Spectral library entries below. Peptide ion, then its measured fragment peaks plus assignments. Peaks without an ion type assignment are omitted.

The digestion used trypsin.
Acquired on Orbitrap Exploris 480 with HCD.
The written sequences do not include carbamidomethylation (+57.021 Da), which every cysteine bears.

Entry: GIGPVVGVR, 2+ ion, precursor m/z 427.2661
	127.087 : 21.2 (internal GP-CO)
	143.118 : 93.2 (a2)
	155.082 : 30.6 (internal GP)
	158.092 : 2.6 (y1-NH3)
	169.133 : 9.6 (internal PV-CO)
	171.113 : 23.4 (b2)
	175.119 : 14.2 (y1)
	197.128 : 6.4 (internal PV)
	228.134 : 6.2 (b3)
	254.150 : 22.2 (internal GPV)
	265.175 : 1.2 (y5++)
	274.187 : 1.7 (y2)
	296.197 : 1.1 (internal PVV)
	313.703 : 29.2 (y6++)
	314.182 : 1.7 (y3-NH3)
	331.209 : 34.1 (y3)
	333.700 : 1.9 (y7-NH3++)
	342.214 : 10.9 (y7++)
	353.219 : 4.2 (internal GPVV)
	413.251 : 2.3 (y4-NH3)
	418.261 : 28.6 (precursor-H2O++)
	430.277 : 59.5 (y4)
	529.346 : 31.9 (y5)
	626.398 : 23.1 (y6)
	666.392 : 3.8 (y7-NH3)
	683.420 : 100.0 (y7)
Estimated confidence: very high

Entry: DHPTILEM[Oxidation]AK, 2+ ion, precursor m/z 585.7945
	102.055 : 3.0 (E immonium)
	110.071 : 5.9 (H immonium)
	129.102 : 7.5 (y1-H2O)
	147.113 : 3.9 (y1)
	201.123 : 2.0 (y2-NH3)
	218.150 : 2.6 (y2)
	225.098 : 22.8 (a2)
	235.083 : 7.0 (b2-H2O)
	253.093 : 100.0 (b2)
	301.187 : 2.1 (y3-CH4SO)
	312.192 : 2.2 (internal PTI)
	350.147 : 2.0 (b3)
	365.185 : 4.6 (y3)
	425.276 : 2.2 (internal PTIL)
	427.753 : 2.6 (y8-CH4SO++)
	459.752 : 8.5 (y8++)
	494.226 : 3.9 (y4)
	519.271 : 9.6 (y9-H2O++)
	528.283 : 3.8 (y9++)
	543.315 : 2.5 (y5-CH4SO)
	553.799 : 3.4 (precursor-CH4SO++)
	576.793 : 5.6 (precursor-H2O++)
	607.314 : 5.0 (y5)
	656.398 : 2.3 (y6-CH4SO)
	720.393 : 3.5 (y6)
	757.446 : 3.3 (y7-CH4SO)
	806.404 : 2.2 (b7)
	821.444 : 4.6 (y7)
	854.498 : 34.4 (y8-CH4SO)
	900.485 : 5.0 (y8-H2O)
	918.497 : 55.1 (y8)
Estimated confidence: very high

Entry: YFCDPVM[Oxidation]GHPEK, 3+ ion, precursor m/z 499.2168
	110.071 : 4.4 (H immonium)
	120.081 : 40.8 (F immonium)
	129.102 : 7.1 (y1-H2O)
	130.086 : 4.3 (y1-NH3)
	133.043 : 10.5 (C(cam) immonium)
	136.076 : 100.0 (Y immonium)
	147.113 : 8.7 (y1)
	169.133 : 11.1 (internal PV-CO)
	185.092 : 2.2 (internal DP-CO)
	197.128 : 7.8 (internal PV)
	199.108 : 1.5 (internal PE-CO)
	213.087 : 1.5 (internal DP)
	227.103 : 3.6 (internal PE)
	235.119 : 1.5 (internal HP)
	248.070 : 4.0 (internal CD-CO)
	258.145 : 1.3 (y2-H2O)
	276.065 : 18.3 (internal CD)
	276.155 : 2.5 (y2)
	280.111 : 1.9 (internal FC-CO)
	283.144 : 44.6 (a2)
	308.106 : 4.3 (internal FC)
	311.139 : 7.8 (b2)
	342.123 : 3.4 (internal M[Oxidation]GH)
	344.163 : 2.1 (internal PVM[Oxidation])
	355.197 : 2.6 (y3-H2O)
	373.118 : 2.4 (internal CDP)
	373.208 : 20.1 (y3)
	423.133 : 4.3 (internal FCD)
	423.727 : 7.6 (y8-CH4SO++)
	446.722 : 2.0 (y8-H2O++)
	455.726 : 28.5 (y8++)
	471.170 : 2.1 (b3)
	481.239 : 1.6 (y9-CH4SO++)
	513.240 : 4.8 (y9++)
	538.244 : 6.4 (internal PVM[Oxidation]GH)
	561.255 : 2.8 (y10-CH4SO++)
	567.290 : 7.5 (y5)
	584.744 : 2.1 (y10-NH3++)
	586.195 : 4.8 (b4)
	593.255 : 6.0 (y10++)
	634.790 : 1.5 (y11-CH4SO++)
	650.326 : 9.1 (y6-CH4SO)
	666.788 : 2.2 (y11++)
	683.249 : 2.9 (b5)
	696.311 : 1.7 (y6-H2O)
	714.324 : 16.0 (y6)
	749.389 : 3.1 (y7-CH4SO)
	813.389 : 5.2 (y7)
	846.447 : 14.7 (y8-CH4SO)
	910.445 : 23.7 (y8)
	961.476 : 3.0 (y9-CH4SO)
	1025.471 : 5.7 (y9)
Estimated confidence: very high

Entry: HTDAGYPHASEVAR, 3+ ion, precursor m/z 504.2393
	110.071 : 100.0 (H immonium)
	136.076 : 27.6 (Y immonium)
	158.092 : 2.7 (y1-NH3)
	159.076 : 1.9 (internal AS)
	175.119 : 14.5 (y1)
	207.124 : 7.6 (internal PH-CO)
	211.119 : 2.5 (a2)
	217.082 : 3.1 (internal TD)
	229.130 : 1.8 (y2-NH3)
	233.128 : 2.0 (internal YP-CO)
	235.119 : 10.5 (internal PH)
	239.114 : 11.0 (b2)
	244.093 : 4.1 (internal DAG)
	261.123 : 10.8 (internal YP)
	288.119 : 2.0 (internal TDA)
	300.155 : 2.7 (internal EVA)
	345.140 : 3.8 (internal TDAG)
	345.224 : 4.1 (y3)
	354.141 : 2.2 (b3)
	385.202 : 10.8 (y7++)
	424.723 : 3.7 (y8-H2O++)
	431.186 : 6.4 (b8-H2O++)
	433.728 : 29.8 (y8++)
	440.190 : 9.3 (b8++)
	464.189 : 2.2 (b5-H2O)
	474.267 : 3.1 (y4)
	475.710 : 2.6 (b9++)
	482.199 : 10.3 (b5)
	498.236 : 27.1 (precursor-H2O+++)
	515.260 : 1.8 (y9++)
	543.770 : 2.0 (y10++)
	561.299 : 27.2 (y5)
	574.742 : 3.2 (b11-H2O++)
	579.289 : 7.1 (y11++)
	583.747 : 2.5 (b11++)
	617.268 : 6.5 (a6)
	627.252 : 14.6 (b6-H2O)
	632.336 : 49.4 (y6)
	636.803 : 5.1 (y12++)
	645.263 : 24.6 (b6)
	687.326 : 8.9 (y13++)
	714.321 : 1.7 (a7)
	724.305 : 5.0 (b7-H2O)
	742.314 : 5.4 (b7)
	769.395 : 19.0 (y7)
	866.448 : 31.2 (y8)
	1086.533 : 2.1 (y10)
Estimated confidence: very high

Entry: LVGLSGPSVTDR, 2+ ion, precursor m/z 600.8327
	129.102 : 4.1 (internal VG-CO)
	143.118 : 10.3 (internal GL-CO)
	157.097 : 2.2 (internal VG)
	171.113 : 6.6 (internal GL)
	173.128 : 1.3 (internal LS-CO)
	175.119 : 13.5 (y1)
	185.165 : 86.0 (a2)
	201.123 : 2.2 (internal LS)
	213.160 : 47.4 (b2)
	240.134 : 1.7 (internal GLS-H2O)
	258.145 : 5.3 (internal GLS)
	270.181 : 42.6 (b3)
	315.166 : 1.6 (internal GLSG)
	337.677 : 6.7 (y6++)
	355.270 : 14.1 (a4)
	357.213 : 2.0 (internal VGLS)
	366.187 : 2.2 (y7++)
	383.266 : 3.5 (b4)
	391.193 : 5.6 (y3)
	400.698 : 1.6 (y8-H2O++)
	409.704 : 3.1 (y8++)
	442.303 : 1.4 (a5)
	452.286 : 1.2 (b5-H2O)
	470.298 : 1.8 (b5)
	485.751 : 3.7 (y10-H2O++)
	490.263 : 1.8 (y4)
	499.325 : 1.8 (a6)
	527.319 : 1.1 (b6)
	535.284 : 1.4 (y11-H2O++)
	544.289 : 1.8 (y11++)
	577.292 : 1.7 (y5)
	591.825 : 2.7 (precursor-H2O++)
	674.347 : 25.4 (y6)
	714.342 : 1.1 (y7-NH3)
	731.368 : 42.3 (y7)
	800.389 : 2.7 (y8-H2O)
	801.378 : 1.2 (y8-NH3)
	818.400 : 85.8 (y8)
	931.483 : 8.1 (y9)
	970.497 : 3.0 (y10-H2O)
	971.479 : 1.8 (y10-NH3)
	988.505 : 100.0 (y10)
	1087.573 : 5.1 (y11)
Estimated confidence: very high